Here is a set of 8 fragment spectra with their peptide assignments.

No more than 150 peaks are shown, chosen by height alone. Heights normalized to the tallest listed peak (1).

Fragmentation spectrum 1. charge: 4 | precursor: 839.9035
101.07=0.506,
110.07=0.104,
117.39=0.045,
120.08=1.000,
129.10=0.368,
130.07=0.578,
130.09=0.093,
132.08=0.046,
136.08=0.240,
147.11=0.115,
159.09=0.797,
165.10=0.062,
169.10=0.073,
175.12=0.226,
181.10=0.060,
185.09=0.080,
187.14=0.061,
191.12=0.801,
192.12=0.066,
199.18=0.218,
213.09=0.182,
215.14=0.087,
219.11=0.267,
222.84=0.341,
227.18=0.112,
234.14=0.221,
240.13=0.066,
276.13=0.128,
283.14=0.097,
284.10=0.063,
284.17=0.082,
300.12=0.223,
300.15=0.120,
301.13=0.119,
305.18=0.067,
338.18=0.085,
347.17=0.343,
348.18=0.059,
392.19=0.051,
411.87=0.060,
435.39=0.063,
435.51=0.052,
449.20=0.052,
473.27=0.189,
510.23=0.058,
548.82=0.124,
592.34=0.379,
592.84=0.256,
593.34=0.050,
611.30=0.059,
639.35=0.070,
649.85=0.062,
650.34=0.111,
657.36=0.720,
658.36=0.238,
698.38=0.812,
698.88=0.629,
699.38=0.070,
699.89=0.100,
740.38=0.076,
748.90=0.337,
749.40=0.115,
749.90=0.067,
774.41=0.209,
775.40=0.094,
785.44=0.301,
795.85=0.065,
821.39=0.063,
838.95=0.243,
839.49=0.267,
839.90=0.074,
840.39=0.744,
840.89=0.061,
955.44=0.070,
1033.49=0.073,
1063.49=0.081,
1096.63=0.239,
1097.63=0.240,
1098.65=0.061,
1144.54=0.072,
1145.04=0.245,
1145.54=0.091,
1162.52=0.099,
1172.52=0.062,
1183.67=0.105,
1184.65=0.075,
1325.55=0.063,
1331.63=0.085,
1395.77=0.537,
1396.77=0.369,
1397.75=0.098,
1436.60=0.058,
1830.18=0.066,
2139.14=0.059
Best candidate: (ac)-FQYVETHGEVC(cam)PANWTPDSPTIKPSPAASK (90%)
Mods: acetylation on the N-terminus and carbamidomethylation on C11; Error: +0.9 ppm; Bonds covered: 11 of 29
Peaks accounted for:
imm. Q: 101.07
imm. H: 110.07
imm. F: 120.08
y1-H2O: 129.10
y1-NH3: 130.09
imm. Y: 136.08
y1: 147.11
imm. W: 159.09
internal-PA: 169.10
internal-SP: 185.09
internal-TI-CO: 187.14
internal-PD: 213.09
internal-TI: 215.14
y2: 234.14
internal-PAA: 240.13
internal-PAN: 283.14
internal-PDS: 300.12
internal-NW: 301.13
y3: 305.18
y5: 473.27
y11++: 548.82
y12++: 592.34
y12++ 13C: 592.84
y12++ 13C2: 593.34
internal-PDSPTI: 611.30
y7-H2O: 639.35
y13++: 649.85
y7: 657.36
y7 13C: 658.36
y14++: 698.38
y14++ 13C: 698.88
y14++ 13C2: 699.38
y14++ 13C3: 699.89
y15-NH3++: 740.38
y15++: 748.90
y15++ 13C: 749.40
y15++ 13C2: 749.90
y8: 785.44
p++++: 839.90
y11: 1096.63
y11 13C: 1097.63
y12: 1183.67
y14: 1395.77
y14 13C: 1396.77

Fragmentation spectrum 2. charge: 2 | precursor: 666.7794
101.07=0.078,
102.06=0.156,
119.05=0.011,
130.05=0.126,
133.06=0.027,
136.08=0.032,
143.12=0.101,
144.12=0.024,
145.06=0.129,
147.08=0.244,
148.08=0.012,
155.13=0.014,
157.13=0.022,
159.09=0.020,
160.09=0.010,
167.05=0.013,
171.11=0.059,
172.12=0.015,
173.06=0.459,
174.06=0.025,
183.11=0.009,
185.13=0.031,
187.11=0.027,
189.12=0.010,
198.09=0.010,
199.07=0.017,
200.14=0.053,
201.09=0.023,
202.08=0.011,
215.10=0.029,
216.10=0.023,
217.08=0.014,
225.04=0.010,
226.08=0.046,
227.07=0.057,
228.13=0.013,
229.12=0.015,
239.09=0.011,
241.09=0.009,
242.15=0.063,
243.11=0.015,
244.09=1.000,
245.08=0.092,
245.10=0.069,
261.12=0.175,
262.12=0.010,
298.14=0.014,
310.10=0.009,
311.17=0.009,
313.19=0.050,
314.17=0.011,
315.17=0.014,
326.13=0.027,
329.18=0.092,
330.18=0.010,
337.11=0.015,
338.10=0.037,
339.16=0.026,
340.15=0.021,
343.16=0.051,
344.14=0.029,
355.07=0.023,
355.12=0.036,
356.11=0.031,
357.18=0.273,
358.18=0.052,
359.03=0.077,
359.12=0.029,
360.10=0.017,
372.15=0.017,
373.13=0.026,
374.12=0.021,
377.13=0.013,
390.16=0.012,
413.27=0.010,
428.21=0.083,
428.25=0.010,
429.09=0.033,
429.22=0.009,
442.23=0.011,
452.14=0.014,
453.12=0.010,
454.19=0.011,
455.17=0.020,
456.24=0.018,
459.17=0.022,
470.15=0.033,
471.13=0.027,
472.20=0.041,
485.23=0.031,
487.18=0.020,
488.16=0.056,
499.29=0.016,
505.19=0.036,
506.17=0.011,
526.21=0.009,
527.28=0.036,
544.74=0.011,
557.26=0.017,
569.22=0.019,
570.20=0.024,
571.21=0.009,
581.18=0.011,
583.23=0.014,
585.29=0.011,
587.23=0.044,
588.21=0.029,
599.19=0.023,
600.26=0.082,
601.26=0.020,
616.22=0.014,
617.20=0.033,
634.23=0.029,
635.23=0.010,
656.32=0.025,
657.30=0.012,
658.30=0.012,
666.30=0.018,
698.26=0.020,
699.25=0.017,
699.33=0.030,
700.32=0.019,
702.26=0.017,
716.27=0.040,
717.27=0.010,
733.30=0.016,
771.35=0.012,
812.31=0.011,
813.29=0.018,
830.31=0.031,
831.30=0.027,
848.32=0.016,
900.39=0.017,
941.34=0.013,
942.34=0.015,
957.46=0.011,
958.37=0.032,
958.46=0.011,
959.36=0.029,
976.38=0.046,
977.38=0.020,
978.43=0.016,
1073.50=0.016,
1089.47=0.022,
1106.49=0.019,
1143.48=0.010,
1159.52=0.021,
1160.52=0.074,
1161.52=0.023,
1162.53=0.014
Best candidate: (carb)-EALQDVEDENQ (99%)
Mods: carbamylation on the N-terminus; Error: -2.6 ppm; Bonds covered: 10 of 10
Peaks accounted for:
imm. Q: 101.07
imm. E: 102.06
y1-NH3: 130.05
a1: 145.06
y1: 147.08
y1 13C: 148.08
internal-AL-CO: 157.13
b1: 173.06
b1 13C: 174.06
internal-AL: 185.13
internal-DV-CO: 187.11
internal-DV: 215.10
a2: 216.10
internal-ED-CO: 217.08
b2-H2O: 226.08
internal-ED-H2O: 227.07
internal-VE: 229.12
internal-LQ: 242.15
y2-H2O: 243.11
b2: 244.09
internal-ED: 245.08
b2 13C: 245.10
y2: 261.12
y2 13C: 262.12
internal-ALQ: 313.19
internal-DVE-H2O: 326.13
a3: 329.18
a3 13C: 330.18
b3-H2O: 339.16
internal-QDV: 343.16
internal-DVE: 344.14
internal-EDE-H2O: 356.11
b3: 357.18
b3 13C: 358.18
internal-DEN: 359.12
y3-H2O: 372.15
y3-NH3: 373.13
internal-EDE: 374.12
y3: 390.16
internal-ALQD: 428.21
internal-ALQD 13C: 429.22
internal-LQDV: 456.24
internal-DVED: 459.17
internal-QDVE: 472.20
b4: 485.23
y4-H2O: 487.18
y4-NH3: 488.16
y4: 505.19
b5-NH3: 583.23
b5: 600.26
b5 13C: 601.26
y5-H2O: 616.22
y5-NH3: 617.20
y5: 634.23
y5 13C: 635.23
b6: 699.33
y6-NH3: 716.27
y6-NH3 13C: 717.27
y6: 733.30
y7-H2O: 830.31
y7-NH3: 831.30
y7: 848.32
y8-H2O: 958.37
y8-NH3: 959.36
y8: 976.38
y8 13C: 977.38
y9: 1089.47
y10-NH3: 1143.48

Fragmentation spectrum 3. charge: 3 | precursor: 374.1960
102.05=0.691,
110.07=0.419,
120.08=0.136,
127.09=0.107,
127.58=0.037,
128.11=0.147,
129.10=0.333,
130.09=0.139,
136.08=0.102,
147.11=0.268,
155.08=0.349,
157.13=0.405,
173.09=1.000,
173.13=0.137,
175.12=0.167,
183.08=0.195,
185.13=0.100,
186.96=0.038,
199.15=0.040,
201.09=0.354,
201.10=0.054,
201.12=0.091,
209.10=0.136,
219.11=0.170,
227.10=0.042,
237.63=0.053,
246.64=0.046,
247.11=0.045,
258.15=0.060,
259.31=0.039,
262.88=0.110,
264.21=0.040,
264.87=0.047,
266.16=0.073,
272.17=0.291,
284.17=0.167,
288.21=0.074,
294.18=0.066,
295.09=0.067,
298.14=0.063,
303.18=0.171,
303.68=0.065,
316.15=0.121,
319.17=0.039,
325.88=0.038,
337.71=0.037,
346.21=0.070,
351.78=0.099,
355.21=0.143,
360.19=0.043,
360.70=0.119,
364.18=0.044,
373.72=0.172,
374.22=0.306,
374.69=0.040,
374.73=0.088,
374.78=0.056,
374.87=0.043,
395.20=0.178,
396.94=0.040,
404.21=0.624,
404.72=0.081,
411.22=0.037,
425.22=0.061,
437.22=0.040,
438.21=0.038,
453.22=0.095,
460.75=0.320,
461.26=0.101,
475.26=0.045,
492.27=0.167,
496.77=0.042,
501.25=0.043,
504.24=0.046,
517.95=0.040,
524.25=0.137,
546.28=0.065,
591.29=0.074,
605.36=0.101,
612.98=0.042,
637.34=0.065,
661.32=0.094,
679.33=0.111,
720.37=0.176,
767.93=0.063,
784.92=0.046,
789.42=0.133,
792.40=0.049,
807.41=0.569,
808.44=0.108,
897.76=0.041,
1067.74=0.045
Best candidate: (ac)-SALSDLHAHK (99%)
Mods: acetylation on the N-terminus; Error: -1.0 ppm; Bonds covered: 8 of 9
Peaks accounted for:
a1: 102.05
imm. H: 110.07
y1-H2O: 129.10
y1-NH3: 130.09
y1: 147.11
internal-AL-CO: 157.13
a2: 173.09
internal-LS-CO: 173.13
b2-H2O: 183.08
internal-AL: 185.13
b2: 201.09
internal-LS: 201.12
internal-HA: 209.10
y4++: 246.64
y2-H2O: 266.16
y2: 284.17
y5++: 303.18
y5++ 13C: 303.68
y3: 355.21
y6++: 360.70
y7-H2O++: 395.20
y7++: 404.21
y8++: 460.75
y8++ 13C: 461.26
y4: 492.27
y5: 605.36
y6: 720.37
y7: 807.41

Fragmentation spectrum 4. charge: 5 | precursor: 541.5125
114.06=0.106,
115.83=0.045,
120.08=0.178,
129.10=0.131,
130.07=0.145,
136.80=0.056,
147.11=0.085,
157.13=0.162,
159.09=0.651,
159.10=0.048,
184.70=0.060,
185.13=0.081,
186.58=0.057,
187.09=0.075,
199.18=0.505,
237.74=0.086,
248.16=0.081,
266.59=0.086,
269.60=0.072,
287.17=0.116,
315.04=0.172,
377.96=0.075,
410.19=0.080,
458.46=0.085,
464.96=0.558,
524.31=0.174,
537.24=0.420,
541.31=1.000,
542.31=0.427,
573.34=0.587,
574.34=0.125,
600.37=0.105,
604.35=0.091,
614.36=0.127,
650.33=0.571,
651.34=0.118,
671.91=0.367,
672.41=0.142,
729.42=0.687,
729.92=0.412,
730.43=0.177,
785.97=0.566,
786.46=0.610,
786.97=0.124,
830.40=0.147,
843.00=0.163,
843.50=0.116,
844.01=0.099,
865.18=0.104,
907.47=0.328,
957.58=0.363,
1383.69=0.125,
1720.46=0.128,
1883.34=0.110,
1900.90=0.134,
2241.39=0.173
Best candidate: (ac)-AGTHQIWALLLDSGKLPKKNELTK (90%)
Mods: acetylation on the N-terminus; Error: +5.2 ppm; Bonds covered: 9 of 23
Peaks accounted for:
b1: 114.06
y1-H2O: 129.10
y1: 147.11
internal-AL-CO: 157.13
imm. W: 159.09
internal-AL: 185.13
y2: 248.16
b7-NH3++: 410.19
y14+++: 524.31
b5: 537.24
b6: 650.33
y12++: 671.91
y12++ 13C: 672.41
y13++: 729.42
y13++ 13C: 729.92
y13++ 13C2: 730.43
y14++: 785.97
y14++ 13C: 786.46
y14++ 13C2: 786.97
y8: 957.58

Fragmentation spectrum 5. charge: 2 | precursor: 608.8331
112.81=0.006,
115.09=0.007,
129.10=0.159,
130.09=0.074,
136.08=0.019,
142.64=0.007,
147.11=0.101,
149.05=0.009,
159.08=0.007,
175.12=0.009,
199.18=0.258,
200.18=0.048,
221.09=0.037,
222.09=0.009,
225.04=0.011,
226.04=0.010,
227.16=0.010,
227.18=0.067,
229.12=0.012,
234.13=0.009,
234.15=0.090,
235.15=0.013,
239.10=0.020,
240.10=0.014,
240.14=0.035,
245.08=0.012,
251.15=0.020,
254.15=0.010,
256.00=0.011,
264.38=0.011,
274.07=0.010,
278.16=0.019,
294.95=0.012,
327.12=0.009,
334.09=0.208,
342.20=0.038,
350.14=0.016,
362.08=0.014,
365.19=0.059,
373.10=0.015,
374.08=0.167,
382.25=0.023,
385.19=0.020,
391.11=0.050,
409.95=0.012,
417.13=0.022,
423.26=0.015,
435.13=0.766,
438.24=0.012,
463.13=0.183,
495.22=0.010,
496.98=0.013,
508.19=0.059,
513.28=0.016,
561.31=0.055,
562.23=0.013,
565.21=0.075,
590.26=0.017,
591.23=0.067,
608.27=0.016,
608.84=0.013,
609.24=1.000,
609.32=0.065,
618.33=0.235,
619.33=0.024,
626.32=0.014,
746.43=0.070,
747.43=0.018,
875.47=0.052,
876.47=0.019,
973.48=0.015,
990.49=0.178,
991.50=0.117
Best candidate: IIDEKGPVMSK (99%)
Mods: none; Error: -1.4 ppm; Bonds covered: 8 of 10
Peaks accounted for:
y1-H2O: 129.10
y1-NH3: 130.09
y1: 147.11
a2: 199.18
a2 13C: 200.18
b2: 227.18
y2: 234.15
y2 13C: 235.15
internal-GPV: 254.15
b3: 342.20
y3: 365.19
internal-KGPV: 382.25
internal-GPVM: 385.19
y8++: 438.24
y5: 561.31
p++: 608.84
y6: 618.33
y6 13C: 619.33
y7: 746.43
y7 13C: 747.43
y8: 875.47
y8 13C: 876.47
y9: 990.49
y9 13C: 991.50

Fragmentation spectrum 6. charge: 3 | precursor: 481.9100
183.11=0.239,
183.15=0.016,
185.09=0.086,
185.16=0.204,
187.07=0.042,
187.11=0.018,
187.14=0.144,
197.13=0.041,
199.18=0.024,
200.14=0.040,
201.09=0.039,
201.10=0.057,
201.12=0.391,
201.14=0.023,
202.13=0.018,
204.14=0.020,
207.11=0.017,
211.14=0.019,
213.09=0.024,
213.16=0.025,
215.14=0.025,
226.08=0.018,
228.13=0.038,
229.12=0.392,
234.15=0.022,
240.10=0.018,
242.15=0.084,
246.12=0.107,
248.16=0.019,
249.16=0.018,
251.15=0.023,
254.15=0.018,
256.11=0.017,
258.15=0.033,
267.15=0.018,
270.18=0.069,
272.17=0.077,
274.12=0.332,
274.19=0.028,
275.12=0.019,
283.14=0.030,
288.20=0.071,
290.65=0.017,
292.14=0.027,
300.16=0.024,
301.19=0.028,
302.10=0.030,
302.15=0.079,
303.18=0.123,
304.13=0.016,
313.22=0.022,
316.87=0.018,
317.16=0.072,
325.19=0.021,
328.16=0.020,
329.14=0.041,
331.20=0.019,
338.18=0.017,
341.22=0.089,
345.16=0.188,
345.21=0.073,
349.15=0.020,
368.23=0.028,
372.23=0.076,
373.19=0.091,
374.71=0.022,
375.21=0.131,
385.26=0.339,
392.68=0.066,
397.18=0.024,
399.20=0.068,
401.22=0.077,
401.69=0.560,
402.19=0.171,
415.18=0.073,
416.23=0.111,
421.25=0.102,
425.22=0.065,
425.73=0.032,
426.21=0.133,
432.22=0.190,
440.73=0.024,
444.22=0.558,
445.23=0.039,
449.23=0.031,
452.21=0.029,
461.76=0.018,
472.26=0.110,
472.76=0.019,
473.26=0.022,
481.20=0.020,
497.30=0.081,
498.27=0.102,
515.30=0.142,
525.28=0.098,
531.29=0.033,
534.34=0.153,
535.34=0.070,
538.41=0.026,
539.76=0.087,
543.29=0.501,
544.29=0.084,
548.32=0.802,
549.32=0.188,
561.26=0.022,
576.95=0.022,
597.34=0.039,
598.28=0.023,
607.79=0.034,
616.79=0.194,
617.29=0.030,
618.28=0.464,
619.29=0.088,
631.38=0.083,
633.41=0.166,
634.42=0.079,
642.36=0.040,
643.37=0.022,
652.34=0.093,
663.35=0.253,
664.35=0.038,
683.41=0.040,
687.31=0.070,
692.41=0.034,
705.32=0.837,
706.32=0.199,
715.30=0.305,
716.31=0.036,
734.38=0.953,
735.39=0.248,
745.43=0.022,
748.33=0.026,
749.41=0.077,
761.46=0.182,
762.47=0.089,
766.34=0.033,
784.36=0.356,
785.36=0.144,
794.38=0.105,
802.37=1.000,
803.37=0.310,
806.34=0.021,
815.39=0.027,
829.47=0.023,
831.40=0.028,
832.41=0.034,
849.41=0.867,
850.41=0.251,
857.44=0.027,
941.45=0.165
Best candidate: WASVVVPSGQ(deam)EQR (98%)
Mods: deamidation on Q10; Error: -5.0 ppm; Bonds covered: 9 of 12
Peaks accounted for:
internal-ASV: 258.15
y2: 303.18
a3: 317.16
b3: 345.16
y7-H2O++: 392.68
y7++: 401.69
y7++ 13C: 402.19
a4: 416.23
b4-H2O: 426.21
y3: 432.22
b4: 444.22
b4 13C: 445.23
a5: 515.30
b5-H2O: 525.28
b5: 543.29
b5 13C: 544.29
y4: 561.26
y5: 618.28
y5 13C: 619.29
b6: 642.36
y6-H2O: 687.31
y6: 705.32
y6 13C: 706.32
y7-H2O: 784.36
y7-H2O 13C: 785.36
y7: 802.37
y7 13C: 803.37

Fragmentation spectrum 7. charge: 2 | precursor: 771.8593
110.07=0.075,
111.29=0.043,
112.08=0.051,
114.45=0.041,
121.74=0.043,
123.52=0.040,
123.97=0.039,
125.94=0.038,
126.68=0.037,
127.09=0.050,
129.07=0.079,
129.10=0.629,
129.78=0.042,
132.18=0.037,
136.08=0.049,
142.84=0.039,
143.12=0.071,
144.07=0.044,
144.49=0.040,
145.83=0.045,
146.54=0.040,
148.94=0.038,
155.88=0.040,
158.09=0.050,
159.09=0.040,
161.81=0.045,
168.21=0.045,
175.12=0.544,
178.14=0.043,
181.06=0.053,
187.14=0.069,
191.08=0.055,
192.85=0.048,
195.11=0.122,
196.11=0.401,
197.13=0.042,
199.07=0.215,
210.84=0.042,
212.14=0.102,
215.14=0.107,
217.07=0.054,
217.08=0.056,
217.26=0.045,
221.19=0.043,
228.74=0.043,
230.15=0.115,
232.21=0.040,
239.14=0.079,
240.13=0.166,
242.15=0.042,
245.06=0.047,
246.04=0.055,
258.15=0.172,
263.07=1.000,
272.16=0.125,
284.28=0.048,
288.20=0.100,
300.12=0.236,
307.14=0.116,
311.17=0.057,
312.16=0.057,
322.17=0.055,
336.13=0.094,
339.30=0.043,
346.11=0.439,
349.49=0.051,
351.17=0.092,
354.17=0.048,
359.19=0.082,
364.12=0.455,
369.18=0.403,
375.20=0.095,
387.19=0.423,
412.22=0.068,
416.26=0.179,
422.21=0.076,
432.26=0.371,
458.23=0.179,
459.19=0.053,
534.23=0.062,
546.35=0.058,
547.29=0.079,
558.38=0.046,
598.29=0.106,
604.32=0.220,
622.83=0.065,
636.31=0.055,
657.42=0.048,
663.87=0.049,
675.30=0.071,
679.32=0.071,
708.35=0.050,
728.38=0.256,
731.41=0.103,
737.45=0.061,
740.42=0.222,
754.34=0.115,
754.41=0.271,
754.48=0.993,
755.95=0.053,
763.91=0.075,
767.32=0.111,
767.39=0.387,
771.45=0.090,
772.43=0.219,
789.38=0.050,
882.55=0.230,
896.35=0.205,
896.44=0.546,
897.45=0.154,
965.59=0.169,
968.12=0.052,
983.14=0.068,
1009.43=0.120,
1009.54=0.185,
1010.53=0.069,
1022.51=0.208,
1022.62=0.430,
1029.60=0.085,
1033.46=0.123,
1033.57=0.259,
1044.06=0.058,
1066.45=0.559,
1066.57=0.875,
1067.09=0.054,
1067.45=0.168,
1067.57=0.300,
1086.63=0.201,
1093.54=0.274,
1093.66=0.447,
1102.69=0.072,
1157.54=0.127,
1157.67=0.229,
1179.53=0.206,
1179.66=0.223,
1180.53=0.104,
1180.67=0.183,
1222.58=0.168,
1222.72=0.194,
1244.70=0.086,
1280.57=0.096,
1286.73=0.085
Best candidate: M(ox)DTLGIEYGDKER (99%)
Mods: oxidation on M1; Error: +0.6 ppm; Bonds covered: 4 of 12
Peaks accounted for:
imm. Y: 136.08
y1-NH3: 158.09
y1: 175.12
b2-CH4SO: 199.07
b2-H2O: 245.06
b2: 263.07
b3-CH4SO: 300.12
a3: 336.13
b3-H2O: 346.11
b3: 364.12
y3: 432.26
b4-H2O: 459.19

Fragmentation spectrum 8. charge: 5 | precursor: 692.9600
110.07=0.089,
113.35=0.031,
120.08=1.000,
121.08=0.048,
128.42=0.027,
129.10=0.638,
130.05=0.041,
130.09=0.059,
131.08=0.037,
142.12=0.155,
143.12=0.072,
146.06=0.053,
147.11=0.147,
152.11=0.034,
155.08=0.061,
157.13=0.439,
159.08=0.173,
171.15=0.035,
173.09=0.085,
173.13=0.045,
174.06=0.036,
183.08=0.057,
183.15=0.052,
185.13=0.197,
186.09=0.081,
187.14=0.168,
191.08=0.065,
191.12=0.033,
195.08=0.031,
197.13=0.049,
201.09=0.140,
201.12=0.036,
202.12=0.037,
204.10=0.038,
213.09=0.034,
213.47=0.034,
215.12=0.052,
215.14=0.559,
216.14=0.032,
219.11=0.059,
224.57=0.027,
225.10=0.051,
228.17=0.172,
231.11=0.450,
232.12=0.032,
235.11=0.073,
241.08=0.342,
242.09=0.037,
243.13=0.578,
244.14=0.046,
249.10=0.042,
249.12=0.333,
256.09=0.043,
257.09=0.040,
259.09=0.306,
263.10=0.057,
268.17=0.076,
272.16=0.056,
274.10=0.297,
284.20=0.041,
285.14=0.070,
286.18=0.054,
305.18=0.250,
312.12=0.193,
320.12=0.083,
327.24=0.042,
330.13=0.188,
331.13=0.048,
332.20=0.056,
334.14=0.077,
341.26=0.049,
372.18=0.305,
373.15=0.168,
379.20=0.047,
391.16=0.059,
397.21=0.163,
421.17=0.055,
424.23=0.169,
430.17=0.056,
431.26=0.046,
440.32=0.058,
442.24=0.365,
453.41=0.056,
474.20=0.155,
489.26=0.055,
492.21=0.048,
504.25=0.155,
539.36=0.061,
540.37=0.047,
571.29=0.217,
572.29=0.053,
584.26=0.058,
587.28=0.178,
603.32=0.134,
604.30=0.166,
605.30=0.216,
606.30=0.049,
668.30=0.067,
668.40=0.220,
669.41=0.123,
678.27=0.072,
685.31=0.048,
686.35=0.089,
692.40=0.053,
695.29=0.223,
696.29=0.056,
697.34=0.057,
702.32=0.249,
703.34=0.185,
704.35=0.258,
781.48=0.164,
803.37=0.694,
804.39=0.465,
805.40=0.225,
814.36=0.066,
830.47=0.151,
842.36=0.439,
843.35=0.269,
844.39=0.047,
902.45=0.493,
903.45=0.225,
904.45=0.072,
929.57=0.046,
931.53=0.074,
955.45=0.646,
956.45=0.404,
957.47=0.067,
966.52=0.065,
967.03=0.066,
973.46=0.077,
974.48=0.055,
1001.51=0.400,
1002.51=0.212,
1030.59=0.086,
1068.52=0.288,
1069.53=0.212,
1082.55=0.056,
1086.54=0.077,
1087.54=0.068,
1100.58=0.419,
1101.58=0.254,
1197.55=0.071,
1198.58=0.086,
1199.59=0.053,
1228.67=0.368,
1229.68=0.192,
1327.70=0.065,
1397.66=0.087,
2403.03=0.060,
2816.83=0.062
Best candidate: (ac)-MIPGKMVKGMGGAMDLVSSAKTKVVVTMEHSAK (90%)
Mods: acetylation on the N-terminus; Error: -4.3 ppm; Bonds covered: 11 of 32
Peaks accounted for:
imm. H: 110.07
y1-H2O: 129.10
y1-NH3: 130.09
a1: 146.06
y1: 147.11
b1: 174.06
y2-NH3: 201.12
internal-IPG: 268.17
y3: 305.18
internal-KVV: 327.24
y4-H2O: 424.23
y4: 442.24
y5: 571.29
y5 13C: 572.29
y6-NH3: 685.31
y6: 702.32
y7: 803.37
y8: 902.45
y8 13C: 903.45
b9-H2O: 966.52
y9: 1001.51
y9 13C: 1002.51
y10: 1100.58
y11: 1228.67
y11 13C: 1229.68

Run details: Biological source: Homo sapiens. The method of fragmentation was HCD.